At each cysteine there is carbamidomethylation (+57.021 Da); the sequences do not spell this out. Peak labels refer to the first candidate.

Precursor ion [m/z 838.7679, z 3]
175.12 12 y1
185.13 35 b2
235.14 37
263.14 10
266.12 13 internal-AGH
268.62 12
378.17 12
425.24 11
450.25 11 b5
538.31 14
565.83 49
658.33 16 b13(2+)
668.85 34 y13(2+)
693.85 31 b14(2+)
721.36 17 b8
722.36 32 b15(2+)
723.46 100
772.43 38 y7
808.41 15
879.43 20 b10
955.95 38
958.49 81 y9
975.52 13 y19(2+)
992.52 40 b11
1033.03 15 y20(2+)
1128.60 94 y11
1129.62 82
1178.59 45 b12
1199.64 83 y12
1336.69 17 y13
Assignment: ALAGHDGVSAIWHAGLGEGLAEVQR [99%]
Calculated monoisotopic mass: 2513.2775 Da | Precursor error: +1.7 ppm | Backbone bonds with an ion: 13 of 24 | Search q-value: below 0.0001 | Protein match: Aldehyde dehydrogenase (NAD(+)) (Pden_3898, A1B8X0) | Neutral mass: 2513.282 Da | Stretches of unproven order: A1-L2, A3-H5, G7-V8, S9-A10, G17-E18, G19-Q24

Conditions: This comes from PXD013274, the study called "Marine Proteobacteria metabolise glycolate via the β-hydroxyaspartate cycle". Derived from Paracoccus denitrificans PD1222. Sample details: strain: PD1222; material: cells; time: mid-exponential phase; extract: SDS lysate, tryptic peptides (SP3). Digestion: trypsin. Measurements were performed with Q Exactive as the instrument.